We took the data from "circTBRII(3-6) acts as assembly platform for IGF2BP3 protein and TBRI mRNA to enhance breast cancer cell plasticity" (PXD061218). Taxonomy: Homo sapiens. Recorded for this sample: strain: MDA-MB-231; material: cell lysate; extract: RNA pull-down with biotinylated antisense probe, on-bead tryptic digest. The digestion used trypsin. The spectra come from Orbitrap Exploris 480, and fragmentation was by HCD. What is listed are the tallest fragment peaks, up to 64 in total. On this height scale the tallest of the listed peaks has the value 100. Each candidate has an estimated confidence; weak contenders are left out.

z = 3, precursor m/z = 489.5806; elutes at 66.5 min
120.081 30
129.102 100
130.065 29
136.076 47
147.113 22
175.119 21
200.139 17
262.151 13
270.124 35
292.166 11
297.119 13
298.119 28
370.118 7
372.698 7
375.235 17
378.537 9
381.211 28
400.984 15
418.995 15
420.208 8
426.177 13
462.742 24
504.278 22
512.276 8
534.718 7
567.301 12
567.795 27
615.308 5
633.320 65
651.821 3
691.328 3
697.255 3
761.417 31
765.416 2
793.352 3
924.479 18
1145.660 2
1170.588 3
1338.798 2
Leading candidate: EWQVYKEEISR, confident, 99%
PTMs: none | Precursor error: -0.1 ppm | Backbone bonds with an ion: 8 of 10 | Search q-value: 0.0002 | Protein match: Transcription factor A, mitochondrial (TFAM, Q00059) | Residues: 106-116 | Measured neutral mass: 1465.720 Da
Explained peaks:
- 633.320: y5
- 136.076: immonium Y
- 761.417: y6
- 381.211: y6++
- 298.119: b2-H2O
- 567.795: y9-NH3++
- 462.742: y7++
- 504.278: y4
- 175.119: y1
- 924.479: y7
- 375.235: y3
- 426.177: b3-H2O
- 262.151: y2
- 567.301: y9-H2O++
- 292.166: internal YK
- 512.276: y8++
- 372.698: y6-NH3++
- 615.308: y5-H2O